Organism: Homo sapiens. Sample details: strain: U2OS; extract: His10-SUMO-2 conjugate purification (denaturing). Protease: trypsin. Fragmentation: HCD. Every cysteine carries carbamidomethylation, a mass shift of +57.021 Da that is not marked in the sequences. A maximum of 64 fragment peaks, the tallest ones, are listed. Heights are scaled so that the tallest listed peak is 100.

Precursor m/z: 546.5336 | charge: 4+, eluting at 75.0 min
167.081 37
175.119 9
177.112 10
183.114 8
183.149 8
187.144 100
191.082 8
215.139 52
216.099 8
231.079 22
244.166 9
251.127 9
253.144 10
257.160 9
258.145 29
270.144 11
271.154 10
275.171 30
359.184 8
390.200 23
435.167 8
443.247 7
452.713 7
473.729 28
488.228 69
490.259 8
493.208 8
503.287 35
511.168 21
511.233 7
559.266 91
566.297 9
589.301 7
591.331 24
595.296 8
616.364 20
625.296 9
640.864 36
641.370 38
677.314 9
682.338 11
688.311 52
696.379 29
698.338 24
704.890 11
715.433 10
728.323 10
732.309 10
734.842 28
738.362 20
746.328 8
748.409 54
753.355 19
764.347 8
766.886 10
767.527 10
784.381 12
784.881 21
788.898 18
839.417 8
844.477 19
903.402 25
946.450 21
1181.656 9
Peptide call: RMAEAESQVSHLEVILDQK
Match probability: 99%
Next best: none close
Matched intensity: 54%
Backbone bonds with an ion: 13 of 18
Protein match: ERC protein 2 (ERC2, O15083)
Measured neutral mass: 2182.105 Da
Stretches of unproven order: R1-A3, S10-L12, Q18-K19
Interpreted peaks:
  275.171 y2
  390.200 y3
  503.287 y4
  616.364 y5
  715.433 y6
  844.477 y7
  1181.656 y10
  591.331 y10++
  640.864 y11++
  704.890 y12++
  748.409 y13++
  359.184 b3
  488.228 b4
  559.266 b5
  688.311 b6
  903.402 b8
  734.842 b13++
  784.381 b14++
  257.160 y2-H2O
  258.145 y2-NH3
  696.379 y12-NH3++
  946.450 b17-NH3++
  216.099 int. SQ
  641.370 y11++ iso1
  784.881 b14++ iso1